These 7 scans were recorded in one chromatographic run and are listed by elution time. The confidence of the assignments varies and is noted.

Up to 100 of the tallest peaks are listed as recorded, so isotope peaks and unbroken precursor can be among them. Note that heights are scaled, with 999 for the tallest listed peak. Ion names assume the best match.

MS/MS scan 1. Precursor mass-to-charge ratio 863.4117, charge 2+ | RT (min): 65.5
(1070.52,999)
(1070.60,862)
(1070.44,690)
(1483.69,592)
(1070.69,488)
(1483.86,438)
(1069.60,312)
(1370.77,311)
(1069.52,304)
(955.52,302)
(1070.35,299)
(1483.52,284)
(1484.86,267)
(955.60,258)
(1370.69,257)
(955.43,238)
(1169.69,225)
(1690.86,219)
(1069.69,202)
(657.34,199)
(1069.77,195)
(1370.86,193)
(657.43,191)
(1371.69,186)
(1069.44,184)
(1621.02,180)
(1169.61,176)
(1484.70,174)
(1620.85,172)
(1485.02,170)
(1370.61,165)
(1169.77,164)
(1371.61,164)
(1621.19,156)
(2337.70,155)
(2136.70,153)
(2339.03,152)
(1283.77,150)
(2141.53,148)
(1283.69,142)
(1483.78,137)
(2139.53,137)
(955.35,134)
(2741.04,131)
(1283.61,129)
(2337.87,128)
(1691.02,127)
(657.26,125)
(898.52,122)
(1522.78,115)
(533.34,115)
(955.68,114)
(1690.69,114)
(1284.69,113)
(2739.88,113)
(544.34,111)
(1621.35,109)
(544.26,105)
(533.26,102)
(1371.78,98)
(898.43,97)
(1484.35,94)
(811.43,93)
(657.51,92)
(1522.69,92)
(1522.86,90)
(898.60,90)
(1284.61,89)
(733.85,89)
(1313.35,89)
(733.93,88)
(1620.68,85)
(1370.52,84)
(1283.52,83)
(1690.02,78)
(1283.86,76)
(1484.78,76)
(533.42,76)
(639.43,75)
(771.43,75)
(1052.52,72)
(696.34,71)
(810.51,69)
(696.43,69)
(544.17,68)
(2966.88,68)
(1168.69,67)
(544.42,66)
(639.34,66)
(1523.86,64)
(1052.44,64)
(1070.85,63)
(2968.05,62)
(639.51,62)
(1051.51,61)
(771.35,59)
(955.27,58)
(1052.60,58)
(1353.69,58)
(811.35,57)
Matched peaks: 533.34 (y5) | 696.34 (y6 +Y) | 811.43 (y7 +D) | 898.52 (y8 +S) | 955.52 (y9 +G) | 1069.60 (y10 +N) | 1168.69 (y11 +V) | 1283.77 (y12 +D) | 1370.77 (y13 +S) | 1483.69 (y14 +I) | 657.34 (b6) | 771.43 (b7 +N) | 1522.78 (b14) | 1051.51 (y10-H2O) | 1052.52 (y10-NH3) | 1353.69 (y13-NH3) | 639.43 (b6-H2O) | 810.51 (b8-H2O)
Best hit: IEISDVNGSDYSLEGK, good
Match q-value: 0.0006
Protein match: OB-fold nucleic acid binding domain protein (TS59_0545, A0AAE2EI10)
Measured neutral mass: 1724.809 Da
Peptide ends: one end was not made by the enzyme

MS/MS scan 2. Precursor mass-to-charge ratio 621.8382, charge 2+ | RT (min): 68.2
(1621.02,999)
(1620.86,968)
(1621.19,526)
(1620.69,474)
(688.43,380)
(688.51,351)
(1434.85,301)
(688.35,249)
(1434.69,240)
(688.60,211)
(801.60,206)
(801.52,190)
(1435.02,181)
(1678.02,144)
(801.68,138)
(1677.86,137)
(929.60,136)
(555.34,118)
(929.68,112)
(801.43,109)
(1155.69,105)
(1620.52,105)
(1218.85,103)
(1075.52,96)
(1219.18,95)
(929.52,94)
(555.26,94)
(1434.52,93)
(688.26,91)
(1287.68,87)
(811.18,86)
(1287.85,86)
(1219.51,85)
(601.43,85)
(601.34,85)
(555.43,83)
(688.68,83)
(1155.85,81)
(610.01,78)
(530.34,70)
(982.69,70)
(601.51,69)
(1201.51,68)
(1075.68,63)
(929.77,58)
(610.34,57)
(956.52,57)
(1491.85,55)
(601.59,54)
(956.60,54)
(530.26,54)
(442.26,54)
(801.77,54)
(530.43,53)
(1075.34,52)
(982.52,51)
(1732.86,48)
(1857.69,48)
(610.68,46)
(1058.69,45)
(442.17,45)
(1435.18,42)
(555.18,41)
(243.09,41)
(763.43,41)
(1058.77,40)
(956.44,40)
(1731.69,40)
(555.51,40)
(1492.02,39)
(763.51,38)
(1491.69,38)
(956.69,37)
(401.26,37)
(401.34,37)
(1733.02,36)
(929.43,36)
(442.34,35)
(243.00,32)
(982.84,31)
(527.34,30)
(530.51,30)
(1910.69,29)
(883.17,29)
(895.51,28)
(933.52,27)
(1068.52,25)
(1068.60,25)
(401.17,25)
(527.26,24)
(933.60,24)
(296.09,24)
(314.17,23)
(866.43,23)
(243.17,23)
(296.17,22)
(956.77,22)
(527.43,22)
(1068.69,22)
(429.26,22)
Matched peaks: 401.34 (y3 +ILR) | 530.34 (y4 +E) | 601.43 (y5 +A) | 688.43 (y6 +S) | 801.60 (y7 +I) | 929.60 (y8 +Q) | 1058.69 (y9 +E) | 1155.69 (y10 +P) | 314.17 (b3 +SPE) | 442.26 (b4 +Q) | 555.34 (b5 +I) | 1068.52 (b10) | 296.09 (b3-H2O) | 527.34 (a5)
Best hit: SPEQISAEILR, good
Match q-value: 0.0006
Protein match: Chaperone protein DnaK (dnaK, Q6MT06)
Measured neutral mass: 1241.662 Da
Peptide ends: one end was not made by the enzyme

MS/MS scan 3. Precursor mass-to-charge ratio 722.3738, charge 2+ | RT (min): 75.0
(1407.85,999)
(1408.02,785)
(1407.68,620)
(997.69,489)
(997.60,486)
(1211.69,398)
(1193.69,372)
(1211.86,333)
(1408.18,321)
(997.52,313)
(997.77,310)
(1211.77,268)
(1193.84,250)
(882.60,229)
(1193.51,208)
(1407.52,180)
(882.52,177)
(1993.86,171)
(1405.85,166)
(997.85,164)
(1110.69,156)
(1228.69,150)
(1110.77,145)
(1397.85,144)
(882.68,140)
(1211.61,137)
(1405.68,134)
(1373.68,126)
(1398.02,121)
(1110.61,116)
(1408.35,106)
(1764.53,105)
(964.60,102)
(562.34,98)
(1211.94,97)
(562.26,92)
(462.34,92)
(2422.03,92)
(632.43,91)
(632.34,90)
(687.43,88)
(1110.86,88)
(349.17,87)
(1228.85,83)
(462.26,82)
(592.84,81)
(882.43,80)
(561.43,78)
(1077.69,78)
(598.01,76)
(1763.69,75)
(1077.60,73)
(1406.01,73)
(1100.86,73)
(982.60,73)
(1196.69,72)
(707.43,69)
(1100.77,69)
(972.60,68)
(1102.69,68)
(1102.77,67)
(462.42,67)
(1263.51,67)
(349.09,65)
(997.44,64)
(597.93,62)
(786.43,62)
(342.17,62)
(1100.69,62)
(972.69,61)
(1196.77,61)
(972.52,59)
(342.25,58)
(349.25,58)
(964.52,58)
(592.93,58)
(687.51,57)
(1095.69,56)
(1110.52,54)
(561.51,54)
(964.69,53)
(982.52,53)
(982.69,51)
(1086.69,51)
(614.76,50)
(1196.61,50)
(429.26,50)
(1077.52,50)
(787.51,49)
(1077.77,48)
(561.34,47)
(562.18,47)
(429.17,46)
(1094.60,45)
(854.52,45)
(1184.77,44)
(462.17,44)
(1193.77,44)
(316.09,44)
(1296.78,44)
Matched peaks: 349.17 (y3 +TTK) | 462.34 (y4 +L) | 561.43 (y5 +V) | 632.43 (y6 +A) | 882.60 (y8 +YS) | 997.69 (y9 +D) | 1110.69 (y10 +I) | 1211.69 (y11 +T) | 562.34 (b5) | 982.60 (b9) | 1095.69 (b10 +L) | 1196.69 (b11 +T) | 1193.84 (y11-H2O) | 316.09 (b3-H2O) | 429.26 (b4-H2O) | 707.43 (b6-H2O) | 964.60 (b9-H2O) | 1077.69 (b10-H2O)
Best hit: MTTIDYSAVLTTK, good
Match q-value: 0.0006
Protein match: Large ribosomal subunit protein uL2 (rplB, Q6MSM8)
Measured neutral mass: 1442.733 Da
Peptide ends: one end was not made by the enzyme

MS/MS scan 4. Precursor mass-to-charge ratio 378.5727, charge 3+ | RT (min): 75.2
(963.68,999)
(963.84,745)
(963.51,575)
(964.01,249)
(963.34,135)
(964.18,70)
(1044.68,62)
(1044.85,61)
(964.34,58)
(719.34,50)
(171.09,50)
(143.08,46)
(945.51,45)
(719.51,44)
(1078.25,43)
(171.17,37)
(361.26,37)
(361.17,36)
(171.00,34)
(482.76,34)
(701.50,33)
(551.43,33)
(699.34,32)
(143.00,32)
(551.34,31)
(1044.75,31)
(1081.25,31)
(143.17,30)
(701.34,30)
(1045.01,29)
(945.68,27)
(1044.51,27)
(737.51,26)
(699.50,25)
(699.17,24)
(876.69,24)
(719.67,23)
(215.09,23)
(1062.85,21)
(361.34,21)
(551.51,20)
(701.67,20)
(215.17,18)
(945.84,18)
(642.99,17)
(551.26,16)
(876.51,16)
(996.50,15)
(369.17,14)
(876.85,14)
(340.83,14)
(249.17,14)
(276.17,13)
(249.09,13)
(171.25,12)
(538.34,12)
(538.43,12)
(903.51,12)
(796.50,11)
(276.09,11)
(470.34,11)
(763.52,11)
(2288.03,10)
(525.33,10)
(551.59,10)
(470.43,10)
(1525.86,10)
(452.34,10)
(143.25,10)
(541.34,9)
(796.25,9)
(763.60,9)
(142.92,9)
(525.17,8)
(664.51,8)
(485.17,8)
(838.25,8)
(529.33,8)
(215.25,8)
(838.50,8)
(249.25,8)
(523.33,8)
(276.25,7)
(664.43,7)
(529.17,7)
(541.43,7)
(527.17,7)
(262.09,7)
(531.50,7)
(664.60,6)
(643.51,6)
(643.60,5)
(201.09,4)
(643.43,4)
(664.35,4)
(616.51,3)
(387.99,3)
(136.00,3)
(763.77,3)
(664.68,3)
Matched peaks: 551.43 (y4) | 876.69 (y7 +LVL) | 963.68 (y8 +S) | 482.76 (y8^2) | 1062.85 (y9 +V) | 171.09 (b2 +AV) | 945.68 (y8-H2O) | 1044.68 (y9-H2O) | 143.08 (a2)
Best hit: AVSLVLPH(+57.02)LK, fair
Measured neutral mass: 1132.696 Da

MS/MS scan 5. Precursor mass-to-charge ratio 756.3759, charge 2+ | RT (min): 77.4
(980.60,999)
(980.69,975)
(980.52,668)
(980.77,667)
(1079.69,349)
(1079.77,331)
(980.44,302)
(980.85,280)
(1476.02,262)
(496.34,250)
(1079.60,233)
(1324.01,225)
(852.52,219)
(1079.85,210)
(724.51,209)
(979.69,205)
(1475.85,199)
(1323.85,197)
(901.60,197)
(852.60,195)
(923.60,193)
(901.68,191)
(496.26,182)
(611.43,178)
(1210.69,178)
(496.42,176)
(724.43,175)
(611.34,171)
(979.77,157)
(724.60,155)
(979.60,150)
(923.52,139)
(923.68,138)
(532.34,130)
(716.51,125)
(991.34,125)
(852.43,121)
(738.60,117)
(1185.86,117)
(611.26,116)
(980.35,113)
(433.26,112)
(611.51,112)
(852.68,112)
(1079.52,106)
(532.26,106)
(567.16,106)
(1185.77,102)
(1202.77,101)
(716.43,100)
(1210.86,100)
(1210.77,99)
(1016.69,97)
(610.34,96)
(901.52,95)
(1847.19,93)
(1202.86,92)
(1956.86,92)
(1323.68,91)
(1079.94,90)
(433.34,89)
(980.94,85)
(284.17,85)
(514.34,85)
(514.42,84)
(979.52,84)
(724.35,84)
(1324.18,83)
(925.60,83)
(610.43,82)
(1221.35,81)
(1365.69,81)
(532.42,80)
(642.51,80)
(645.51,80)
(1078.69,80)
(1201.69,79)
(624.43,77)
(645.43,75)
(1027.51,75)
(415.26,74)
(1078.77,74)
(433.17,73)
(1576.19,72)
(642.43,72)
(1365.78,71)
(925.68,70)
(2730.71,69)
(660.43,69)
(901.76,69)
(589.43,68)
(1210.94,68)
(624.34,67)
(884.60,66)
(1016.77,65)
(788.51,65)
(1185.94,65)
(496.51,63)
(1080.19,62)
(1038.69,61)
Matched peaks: 496.34 (y4) | 611.43 (y5 +N(+0.98)) | 724.51 (y6 +L) | 852.52 (y7 +Q) | 923.60 (y8 +A) | 980.60 (y9 +G) | 1079.69 (y10 +V) | 1210.69 (y11 +M) | 1324.01 (y12 +L) | 433.26 (b4) | 532.34 (b5 +V) | 589.43 (b6 +G) | 660.43 (b7 +A) | 788.51 (b8 +Q) | 901.60 (b9 +L) | 1016.69 (b10 +N(+0.98)) | 1202.77 (b12 +GE) | 1365.69 (b13 +Y) | 284.17 (b3-H2O) | 415.26 (b4-H2O) | 514.34 (b5-H2O) | 642.51 (b7-H2O) | 884.60 (b9-NH3) | 1185.77 (b12-NH3)
Best hit: STLMVGAQLN(+0.98)GEYK, good
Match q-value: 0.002
Protein match: L-lactate dehydrogenase (ldh, P62054)
Measured neutral mass: 1510.737 Da

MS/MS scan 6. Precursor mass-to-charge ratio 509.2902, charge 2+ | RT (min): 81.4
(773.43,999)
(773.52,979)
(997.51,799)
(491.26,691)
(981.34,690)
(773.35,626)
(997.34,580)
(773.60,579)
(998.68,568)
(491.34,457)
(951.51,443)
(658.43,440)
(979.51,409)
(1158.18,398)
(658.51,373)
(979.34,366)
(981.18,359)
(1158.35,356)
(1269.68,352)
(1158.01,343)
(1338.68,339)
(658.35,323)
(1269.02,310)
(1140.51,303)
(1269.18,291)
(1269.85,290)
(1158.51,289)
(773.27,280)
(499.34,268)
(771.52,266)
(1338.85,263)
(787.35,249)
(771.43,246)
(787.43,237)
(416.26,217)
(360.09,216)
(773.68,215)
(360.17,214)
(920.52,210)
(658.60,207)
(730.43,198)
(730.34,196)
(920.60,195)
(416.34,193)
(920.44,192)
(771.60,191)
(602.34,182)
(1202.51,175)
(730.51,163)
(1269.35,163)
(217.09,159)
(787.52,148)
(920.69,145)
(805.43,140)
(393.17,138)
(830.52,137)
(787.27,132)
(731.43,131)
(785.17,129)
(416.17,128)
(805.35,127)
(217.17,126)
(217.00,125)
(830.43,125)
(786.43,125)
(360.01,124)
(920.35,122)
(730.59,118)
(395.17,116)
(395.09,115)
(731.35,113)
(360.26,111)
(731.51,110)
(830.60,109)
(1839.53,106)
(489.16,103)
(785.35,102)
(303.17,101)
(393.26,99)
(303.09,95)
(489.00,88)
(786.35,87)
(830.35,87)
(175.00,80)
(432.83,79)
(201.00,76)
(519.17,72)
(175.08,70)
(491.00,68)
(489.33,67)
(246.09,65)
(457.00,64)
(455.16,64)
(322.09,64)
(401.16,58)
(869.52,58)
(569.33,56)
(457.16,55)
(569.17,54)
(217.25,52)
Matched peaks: 175.00 (y1 +R) | 303.17 (y2 +K) | 416.26 (y3 +I) | 658.43 (y5 +EI) | 773.43 (y6 +D) | 920.52 (y7 +F) | 360.09 (b3 +PFD) | 489.16 (b4 +E) | 602.34 (b5 +I) | 217.09 (a2)
Best hit: PFDEIIKR, good
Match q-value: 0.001
Protein match: Uncharacterized protein (TS59_0411, A0AAE2EHX7)
Measured neutral mass: 1016.566 Da
Peptide ends: one end was not made by the enzyme

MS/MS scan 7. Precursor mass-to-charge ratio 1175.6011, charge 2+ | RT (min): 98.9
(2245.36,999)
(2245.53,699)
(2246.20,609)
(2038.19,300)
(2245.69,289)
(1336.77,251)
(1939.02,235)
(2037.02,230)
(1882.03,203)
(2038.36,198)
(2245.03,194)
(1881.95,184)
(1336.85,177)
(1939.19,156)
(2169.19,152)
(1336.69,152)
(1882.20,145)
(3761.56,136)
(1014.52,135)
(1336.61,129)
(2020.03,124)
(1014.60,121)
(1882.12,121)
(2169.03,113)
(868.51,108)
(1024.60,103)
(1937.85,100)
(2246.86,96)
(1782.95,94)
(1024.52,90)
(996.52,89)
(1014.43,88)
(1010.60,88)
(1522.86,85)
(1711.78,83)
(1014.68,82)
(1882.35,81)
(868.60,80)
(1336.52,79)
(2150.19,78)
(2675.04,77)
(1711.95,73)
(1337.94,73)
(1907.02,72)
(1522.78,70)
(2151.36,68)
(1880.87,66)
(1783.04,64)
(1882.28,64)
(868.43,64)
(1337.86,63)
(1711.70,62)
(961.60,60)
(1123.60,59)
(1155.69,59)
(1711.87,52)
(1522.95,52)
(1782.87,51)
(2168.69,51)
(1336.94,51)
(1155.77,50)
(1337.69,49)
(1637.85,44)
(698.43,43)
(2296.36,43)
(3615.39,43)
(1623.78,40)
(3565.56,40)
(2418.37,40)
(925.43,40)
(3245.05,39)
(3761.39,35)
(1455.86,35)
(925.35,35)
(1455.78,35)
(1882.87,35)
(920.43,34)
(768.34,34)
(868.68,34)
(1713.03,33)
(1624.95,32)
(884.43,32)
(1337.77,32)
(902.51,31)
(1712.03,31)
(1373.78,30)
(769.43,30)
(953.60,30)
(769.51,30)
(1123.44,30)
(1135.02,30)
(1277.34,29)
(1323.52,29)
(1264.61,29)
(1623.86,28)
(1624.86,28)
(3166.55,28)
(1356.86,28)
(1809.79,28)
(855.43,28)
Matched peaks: 1336.77 (y12) | 1522.86 (y14 +GE) | 1623.78 (y15 +T) | 2037.02 (y19) | 2150.19 (y20 +L) | 1014.52 (b10) | 1373.78 (b13 +PFD) | 1711.78 (b16 +KPI) | 1782.95 (b17 +A) | 1882.03 (b18 +V) | 1939.02 (b19 +G) | 2038.36 (b20 +V) | 2169.19 (b21 +M) | 1907.02 (y18-NH3) | 953.60 (y18-H2O^2) | 868.51 (b9-NH3) | 996.52 (b10-H2O) | 1356.86 (b13-NH3) | 2020.03 (y19-NH3 or b20-H2O)
Best hit: VTLIDGQTGEPFDKPIAVGVMY, firm
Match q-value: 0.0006
Protein match: DNA-directed RNA polymerase subunit beta (rpoB, Q6MRX6)
Measured neutral mass: 2349.188 Da
Peptide ends: one end was not made by the enzyme

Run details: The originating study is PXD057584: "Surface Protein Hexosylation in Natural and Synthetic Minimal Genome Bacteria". Organisms in this study: Mycoplasmoides genitalium G37 and Mycoplasma mycoides subsp. capri str. GM12. The proteins underwent trypsin digestion. MS instrument: LTQ Orbitrap Velos Pro. The fragment scans are low resolution (about ±0.5 m/z).